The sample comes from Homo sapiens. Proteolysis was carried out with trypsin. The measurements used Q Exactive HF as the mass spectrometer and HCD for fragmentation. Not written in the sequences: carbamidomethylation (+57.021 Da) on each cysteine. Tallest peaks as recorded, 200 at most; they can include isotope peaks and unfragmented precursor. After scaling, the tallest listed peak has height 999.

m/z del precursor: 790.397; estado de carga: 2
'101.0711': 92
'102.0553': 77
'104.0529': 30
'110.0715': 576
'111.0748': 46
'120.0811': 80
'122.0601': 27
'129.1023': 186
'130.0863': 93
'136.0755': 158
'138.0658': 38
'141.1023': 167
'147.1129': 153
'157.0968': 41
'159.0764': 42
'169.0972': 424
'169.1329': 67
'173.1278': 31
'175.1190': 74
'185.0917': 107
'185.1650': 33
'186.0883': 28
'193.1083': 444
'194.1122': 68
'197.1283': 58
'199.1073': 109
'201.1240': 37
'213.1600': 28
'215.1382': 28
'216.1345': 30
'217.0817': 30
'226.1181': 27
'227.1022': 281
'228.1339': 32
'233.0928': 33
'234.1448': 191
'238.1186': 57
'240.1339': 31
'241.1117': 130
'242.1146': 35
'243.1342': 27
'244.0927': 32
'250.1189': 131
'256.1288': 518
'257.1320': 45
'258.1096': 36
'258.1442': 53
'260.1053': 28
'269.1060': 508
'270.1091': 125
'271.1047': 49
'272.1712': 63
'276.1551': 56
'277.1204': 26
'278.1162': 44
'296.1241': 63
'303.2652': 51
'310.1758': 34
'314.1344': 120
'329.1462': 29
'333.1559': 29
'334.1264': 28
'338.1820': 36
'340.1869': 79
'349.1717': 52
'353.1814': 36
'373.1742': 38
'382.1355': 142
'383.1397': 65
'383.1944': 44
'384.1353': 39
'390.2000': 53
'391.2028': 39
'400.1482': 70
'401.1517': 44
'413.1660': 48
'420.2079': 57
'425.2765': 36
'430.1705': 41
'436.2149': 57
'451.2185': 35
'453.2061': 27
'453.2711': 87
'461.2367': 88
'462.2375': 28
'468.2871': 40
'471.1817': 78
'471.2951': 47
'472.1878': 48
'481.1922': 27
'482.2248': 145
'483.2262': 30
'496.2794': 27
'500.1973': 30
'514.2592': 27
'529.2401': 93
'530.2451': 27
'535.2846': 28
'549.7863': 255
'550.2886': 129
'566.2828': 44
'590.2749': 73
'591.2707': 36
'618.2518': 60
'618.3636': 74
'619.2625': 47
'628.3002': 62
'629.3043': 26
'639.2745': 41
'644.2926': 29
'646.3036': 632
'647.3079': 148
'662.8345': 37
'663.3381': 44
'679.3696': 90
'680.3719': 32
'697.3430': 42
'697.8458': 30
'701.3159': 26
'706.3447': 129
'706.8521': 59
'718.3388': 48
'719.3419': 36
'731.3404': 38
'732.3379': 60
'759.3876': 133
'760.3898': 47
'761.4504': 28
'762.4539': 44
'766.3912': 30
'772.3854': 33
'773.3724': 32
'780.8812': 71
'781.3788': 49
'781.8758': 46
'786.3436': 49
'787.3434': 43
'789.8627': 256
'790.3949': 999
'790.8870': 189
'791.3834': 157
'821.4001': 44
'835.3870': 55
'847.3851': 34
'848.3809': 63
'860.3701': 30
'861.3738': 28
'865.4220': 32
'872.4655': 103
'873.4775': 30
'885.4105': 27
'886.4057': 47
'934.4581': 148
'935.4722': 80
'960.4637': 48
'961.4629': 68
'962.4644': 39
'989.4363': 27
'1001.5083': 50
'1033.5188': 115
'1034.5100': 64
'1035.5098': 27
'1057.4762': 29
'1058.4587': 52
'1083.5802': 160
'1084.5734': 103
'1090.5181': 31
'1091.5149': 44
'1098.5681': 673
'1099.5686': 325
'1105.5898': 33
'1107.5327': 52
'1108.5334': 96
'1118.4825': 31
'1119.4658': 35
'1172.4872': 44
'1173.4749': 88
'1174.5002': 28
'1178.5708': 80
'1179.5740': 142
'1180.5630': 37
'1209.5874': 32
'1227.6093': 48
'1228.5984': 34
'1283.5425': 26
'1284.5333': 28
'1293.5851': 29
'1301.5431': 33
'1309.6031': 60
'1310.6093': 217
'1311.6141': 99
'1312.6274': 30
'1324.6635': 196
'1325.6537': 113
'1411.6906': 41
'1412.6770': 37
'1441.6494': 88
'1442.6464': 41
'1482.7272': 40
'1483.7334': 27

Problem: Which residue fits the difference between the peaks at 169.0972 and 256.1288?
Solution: They sit 87.0316 apart, and that matches serine (S) (residue mass 87.0320).

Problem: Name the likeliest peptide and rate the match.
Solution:
1. PASPEPELLPEADSK, firm

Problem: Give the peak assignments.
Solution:
147.1129	y1+
234.1448	y2+
349.1717	y3+
420.2079	y4+
646.3036	y6+
759.3876	y7+
872.4655	y8+
1001.5083	y9+
1098.5681	y10+
549.7863	y10++
1227.6093	y11+
1324.6635	y12+
662.8345	y12++
1411.6906	y13+
706.3447	y13++
1482.7272	y14+
169.0972	b2+
256.1288	b3+
353.1814	b4+
482.2248	b5+
821.4001	b8+
129.1023	y1-H2O+
130.0863	y1-NH3+
216.1345	y2-H2O+
1209.5874	y11-H2O+
697.3430	y13-H2O++
238.1186	b3-H2O+
141.1023	a2+
228.1339	a3+
790.3949	precursor++
296.1241	internal SPE-H2O
314.1344	internal SPE
340.1869	internal PEL
413.1660	internal PEAD
453.2711	internal PELL
500.1973	internal PEADS
566.2828	internal PEPEL
679.3696	internal PEPELL
102.0553	imm E
257.1320	b3+ isotope
483.2262	b5+ isotope
550.2886	y10++ isotope
647.3079	y6+ isotope
663.3381	y12++ isotope
680.3719	internal PEPELL isotope
697.8458	y13-H2O++ isotope
706.8521	y13++ isotope
760.3898	y7+ isotope
1099.5686	y10+ isotope
1483.7334	y14+ isotope